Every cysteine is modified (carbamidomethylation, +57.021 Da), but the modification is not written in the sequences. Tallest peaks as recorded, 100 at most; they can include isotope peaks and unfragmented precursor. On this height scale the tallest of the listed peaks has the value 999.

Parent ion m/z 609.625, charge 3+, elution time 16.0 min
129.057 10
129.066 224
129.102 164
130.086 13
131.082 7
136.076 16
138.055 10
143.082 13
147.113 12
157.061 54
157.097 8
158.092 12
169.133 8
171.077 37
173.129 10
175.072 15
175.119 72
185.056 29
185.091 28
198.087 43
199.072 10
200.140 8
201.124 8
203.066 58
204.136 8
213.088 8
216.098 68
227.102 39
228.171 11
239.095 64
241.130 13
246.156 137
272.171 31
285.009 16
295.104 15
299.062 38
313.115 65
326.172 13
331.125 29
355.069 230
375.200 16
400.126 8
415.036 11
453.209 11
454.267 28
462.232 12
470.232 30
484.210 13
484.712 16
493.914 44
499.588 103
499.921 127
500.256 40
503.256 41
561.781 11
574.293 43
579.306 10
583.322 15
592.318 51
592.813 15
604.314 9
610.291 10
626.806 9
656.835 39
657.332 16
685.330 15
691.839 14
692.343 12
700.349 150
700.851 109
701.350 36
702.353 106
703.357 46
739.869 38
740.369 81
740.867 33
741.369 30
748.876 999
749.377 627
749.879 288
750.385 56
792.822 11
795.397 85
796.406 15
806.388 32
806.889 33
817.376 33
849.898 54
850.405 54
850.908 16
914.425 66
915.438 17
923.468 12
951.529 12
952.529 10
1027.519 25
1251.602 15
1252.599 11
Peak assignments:
* 748.88 = y13²⁺
* 749.38 = y13²⁺+i
* 749.88 = y13²⁺+2i
* 129.07 = b2
* 700.35 = y12²⁺
* 246.16 = y2
* 700.85 = y12²⁺+i
* 702.35 = y6
* 740.37 = y13-NH3²⁺
* 175.12 = y1
* 216.10 = b3
* 914.43 = y8
* 313.12 = b4-H2O
* 203.07 = int(SD)
* 750.39 = y13²⁺+3i
* 849.90 = y15²⁺
* 850.41 = y15²⁺+i
* 592.32 = y10²⁺
* 703.36 = y6+i
* 574.29 = y5
* 198.09 = b3-H2O
* 503.26 = y4
* 656.84 = y11²⁺
* 739.87 = y13-H2O²⁺
* 701.35 = y12²⁺+2i
* 806.89 = y14²⁺+i
* 740.87 = y13-NH3²⁺+i
* 817.38 = y7
* 806.39 = y14²⁺
* 470.23 = int(PSER)
* 741.37 = y13-NH3²⁺+2i
* 185.06 = int(SD-H2O)
* 331.13 = b4
* 185.09 = int(PS)
* 1027.52 = y9
* 850.91 = y15²⁺+2i
* 375.20 = y3
* 657.33 = y11²⁺+i
* 583.32 = int(PSERL)
* 175.07 = int(SD-CO)
* 685.33 = y6-NH3
* 691.84 = y12-NH3²⁺
* 326.17 = int(LPD)
* 158.09 = y1-NH3
* 692.34 = y12-NH3²⁺+i
* 157.10 = int(PS-CO)
* 213.09 = int(DP)
Possible peptides:
* GASDPSERLPDQAQEAR (confidence 99%)
Modified residues: none
Elemental formula: C73H119N25O30
Theoretical neutral mass: 1825.8555 Da
Share of listed intensity explained: 73%
Bonds covered: 15 of 16
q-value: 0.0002
Protein match: Cytochrome c-type biogenesis protein (CCNA_02847, A0A0H3CAV2)
Location: 19-35
Species: Caulobacter vibrioides
Neutral mass: 1825.853 Da

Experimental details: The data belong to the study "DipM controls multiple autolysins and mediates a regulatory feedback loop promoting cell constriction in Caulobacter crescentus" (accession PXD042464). The sample originates from Caulobacter vibrioides. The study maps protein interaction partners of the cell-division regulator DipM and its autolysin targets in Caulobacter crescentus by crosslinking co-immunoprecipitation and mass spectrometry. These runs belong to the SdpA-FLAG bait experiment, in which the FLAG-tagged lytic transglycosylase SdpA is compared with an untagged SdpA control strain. Digestion protease: trypsin. Tandem mass spectra were obtained on Q Exactive Plus by means of HCD fragmentation.